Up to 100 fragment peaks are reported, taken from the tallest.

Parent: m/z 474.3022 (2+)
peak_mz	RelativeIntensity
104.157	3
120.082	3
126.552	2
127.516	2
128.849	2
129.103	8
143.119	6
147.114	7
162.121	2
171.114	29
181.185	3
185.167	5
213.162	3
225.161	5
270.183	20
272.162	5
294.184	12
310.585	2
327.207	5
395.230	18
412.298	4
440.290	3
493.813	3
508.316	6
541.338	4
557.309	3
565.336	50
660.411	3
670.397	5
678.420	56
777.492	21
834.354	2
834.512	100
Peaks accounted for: 147.114 [y1 +K], 294.184 [y2 +F], 395.230 [y3 +T], 508.316 [y4 +L], 565.336 [y5 +G], 678.420 [y6 +L], 777.492 [y7 +V], 834.512 [y8 +G], 171.114 [b2 +IG], 270.183 [b3 +V], 440.290 [b5 +LG], 129.103 [y1-18], 660.411 [y6-18], 143.119 [a2], 185.167 [internal VL-28], 213.162 [internal VL], 272.162 [internal GLT], 327.207 [internal GVLG], 120.082 [Imm-F]
Rank 1: IGVLGLTFK
Conf.: 99%
Lower-ranked matches: n/a
Elemental formula: C46H78N10O11; Theoretical neutral mass: 946.5852 Da; Error: +4.9 ppm; Cleavages seen: 8 of 8; From protein: Nucleotide sugar dehydrogenase (C3Y92_04080, A0A4V0YQI9); Protein positions: 321-329

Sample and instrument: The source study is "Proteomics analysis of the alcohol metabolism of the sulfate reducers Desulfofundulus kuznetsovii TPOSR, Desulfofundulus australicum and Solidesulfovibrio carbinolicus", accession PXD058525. Recorded for this sample: material: cells; genotype: wild type; treatment: electron donor: methanol; dose: 20 mM; medium: sulfate basal medium with cobalt and vitamin B12; time: mid-exponential phase. Protease used: trypsin. Acquisition details: instrument Orbitrap Exploris 480, fragmentation HCD.